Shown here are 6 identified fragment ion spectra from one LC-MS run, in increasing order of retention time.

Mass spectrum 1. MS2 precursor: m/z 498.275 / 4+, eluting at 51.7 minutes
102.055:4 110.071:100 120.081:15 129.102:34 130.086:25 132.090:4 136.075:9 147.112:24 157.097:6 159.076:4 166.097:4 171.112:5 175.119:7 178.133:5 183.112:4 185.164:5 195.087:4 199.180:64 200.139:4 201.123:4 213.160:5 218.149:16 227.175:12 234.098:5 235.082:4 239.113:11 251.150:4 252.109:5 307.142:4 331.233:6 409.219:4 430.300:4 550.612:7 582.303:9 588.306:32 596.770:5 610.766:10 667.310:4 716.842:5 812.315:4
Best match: LILGTHTSDEQNHLVIAK via the M+1 peak, probability 0.90
Peak identities: 102.055 = imm. E, 110.071 = imm. H, 129.102 = y1-18, 130.086 = y1-17, 147.112 = y1, 159.076 = int. GT, 171.112 = int. LG, 185.164 = int. LV-28, 199.180 = a2, 200.139 = y2-18, 201.123 = y2-17, 213.160 = int. LV, 218.149 = y2, 227.175 = b2, 239.113 = int. TH, 251.150 = int. HL, 252.109 = int. NH, 331.233 = y3, 409.219 = int. LGTH, 430.300 = y4, 550.612 = y15^3, 588.306 = y16^3

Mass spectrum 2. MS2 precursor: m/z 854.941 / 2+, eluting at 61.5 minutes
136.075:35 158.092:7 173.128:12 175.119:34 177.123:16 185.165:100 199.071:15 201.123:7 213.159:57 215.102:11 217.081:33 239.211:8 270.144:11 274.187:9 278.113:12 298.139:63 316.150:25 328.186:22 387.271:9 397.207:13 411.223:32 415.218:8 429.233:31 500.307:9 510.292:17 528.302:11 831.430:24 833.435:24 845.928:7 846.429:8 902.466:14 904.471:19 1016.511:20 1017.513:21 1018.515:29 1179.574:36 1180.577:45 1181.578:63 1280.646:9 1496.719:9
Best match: IVDTVYNASNNELVR via the M+2 peak, probability 0.99
Peak identities: 136.075 = imm. Y, 158.092 = y1-17, 173.128 = int. TV-28, 175.119 = y1, 185.165 = a2, 199.071 = int. DT-18, 201.123 = int. TV, 213.159 = b2, 215.102 = int. VD, 217.081 = int. DT, 274.187 = y2, 278.113 = int. YN, 298.139 = int. VDT-18, 316.150 = int. VDT, 328.186 = b3, 387.271 = y3, 411.223 = b4-18, 415.218 = int. VDTV, 429.233 = b4, 500.307 = a5, 510.292 = b5-18, 528.302 = b5, 831.430 = y7, 902.466 = y8, 1016.511 = y9, 1017.513 = y9 isotope, 1018.515 = y9 2nd isotope, 1179.574 = y10, 1180.577 = y10 isotope, 1181.578 = y10 2nd isotope

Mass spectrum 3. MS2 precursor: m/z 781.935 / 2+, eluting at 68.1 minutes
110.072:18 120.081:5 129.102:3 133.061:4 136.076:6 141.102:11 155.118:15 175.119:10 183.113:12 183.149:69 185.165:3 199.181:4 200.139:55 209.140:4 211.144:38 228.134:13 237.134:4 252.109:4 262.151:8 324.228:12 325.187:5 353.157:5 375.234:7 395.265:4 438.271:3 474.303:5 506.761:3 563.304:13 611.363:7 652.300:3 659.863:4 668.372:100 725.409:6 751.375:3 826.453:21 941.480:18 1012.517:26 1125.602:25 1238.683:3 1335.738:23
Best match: NIPILADTNHVISR, probability 0.99
Peak identities: 110.072 = imm. H, 175.119 = y1, 183.149 = int. IP-28, 200.139 = a2, 209.140 = int. HV-28, 211.144 = int. IP, 228.134 = b2, 237.134 = int. HV, 252.109 = int. NH, 262.151 = y2, 324.228 = int. IPI, 325.187 = b3, 353.157 = int. TNH, 375.234 = y3, 395.265 = int. PILA, 438.271 = b4, 474.303 = y4, 506.761 = y9^2, 563.304 = y10^2, 611.363 = y5, 659.863 = y12-17^2, 668.372 = y12^2, 725.409 = y6, 826.453 = y7, 941.480 = y8, 1012.517 = y9, 1125.602 = y10, 1238.683 = y11, 1335.738 = y12

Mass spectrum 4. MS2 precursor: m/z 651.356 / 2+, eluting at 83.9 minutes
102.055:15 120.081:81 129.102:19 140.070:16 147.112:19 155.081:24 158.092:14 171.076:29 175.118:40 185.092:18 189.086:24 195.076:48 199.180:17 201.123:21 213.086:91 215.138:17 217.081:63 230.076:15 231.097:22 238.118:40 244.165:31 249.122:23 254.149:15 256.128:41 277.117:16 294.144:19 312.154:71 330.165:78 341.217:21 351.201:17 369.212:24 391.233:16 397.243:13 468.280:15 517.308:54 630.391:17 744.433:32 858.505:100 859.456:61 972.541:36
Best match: TDLIN(deam)NLGTIAR, probability 0.98
Peak identities: 158.092 = y1-17, 175.118 = y1, 189.086 = a2, 217.081 = b2, 312.154 = b3-18, 330.165 = b3, 517.308 = y5, 630.391 = y6, 744.433 = y7, 859.456 = y8, 972.541 = y9

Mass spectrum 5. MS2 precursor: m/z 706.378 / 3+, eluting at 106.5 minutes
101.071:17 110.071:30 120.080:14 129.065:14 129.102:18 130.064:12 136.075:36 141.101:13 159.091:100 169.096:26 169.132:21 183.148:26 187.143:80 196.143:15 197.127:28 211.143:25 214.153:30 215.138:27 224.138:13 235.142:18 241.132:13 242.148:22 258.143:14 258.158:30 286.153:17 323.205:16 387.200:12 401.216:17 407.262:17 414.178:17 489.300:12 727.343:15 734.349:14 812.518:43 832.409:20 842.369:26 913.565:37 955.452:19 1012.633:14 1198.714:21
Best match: QIVLPVPAMNVIN(deam)GGSHAGNK, probability 0.90
Peak identities: 101.071 = a1, 110.071 = imm. H, 129.102 = y1-18, 214.153 = a2, 224.138 = b2-18, 242.148 = b2, 323.205 = b3-18, 407.262 = int. LPVP, 414.178 = int. PAMN, 727.343 = y8, 734.349 = y15^2, 832.409 = y17^2, 842.369 = y9, 955.452 = y10

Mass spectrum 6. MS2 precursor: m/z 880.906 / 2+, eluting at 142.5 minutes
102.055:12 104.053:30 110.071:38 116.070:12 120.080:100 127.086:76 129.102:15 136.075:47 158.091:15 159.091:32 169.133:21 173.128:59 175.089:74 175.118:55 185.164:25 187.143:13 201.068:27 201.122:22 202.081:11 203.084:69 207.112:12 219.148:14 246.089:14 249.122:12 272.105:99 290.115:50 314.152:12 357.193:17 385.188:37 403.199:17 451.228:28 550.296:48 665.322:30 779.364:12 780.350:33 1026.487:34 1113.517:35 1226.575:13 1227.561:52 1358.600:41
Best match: AMSIMNSFVN(deam)DVFER, probability 0.95
Peak identities: 102.055 = imm. E, 104.053 = imm. M, 120.080 = imm. F, 158.091 = y1-17, 173.128 = int. SI-28, 175.089 = a2, 175.118 = y1, 201.122 = int. SI, 202.081 = int. NS, 203.084 = b2, 246.089 = int. MN, 272.105 = b3-18, 290.115 = b3, 385.188 = b4-18, 403.199 = b4, 451.228 = y3, 550.296 = y4, 665.322 = y5, 780.350 = y6, 1026.487 = y8, 1113.517 = y9, 1227.561 = y10, 1358.600 = y11

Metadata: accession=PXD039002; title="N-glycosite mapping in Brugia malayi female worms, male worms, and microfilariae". Origin (species): Brugia malayi. The study maps N-linked glycosylation sites across the proteome of the filarial parasite Brugia malayi at three host stages: adult female worms, adult male worms and microfilariae. Tryptic peptides were deglycosylated with PNGase F in 18O water, either without enrichment (total) or after Fbs1-GYR enrichment of N-glycopeptides. Each stage sample was a pooled lysate analysed in technical triplicate. Experimental condition: material: microfilariae; time: microfilariae; treatment: PNGase F deglycosylation in 18O water; extract: total tryptic peptides (no enrichment). Protease: trypsin. The measurements used Q Exactive as the mass spectrometer and HCD for fragmentation.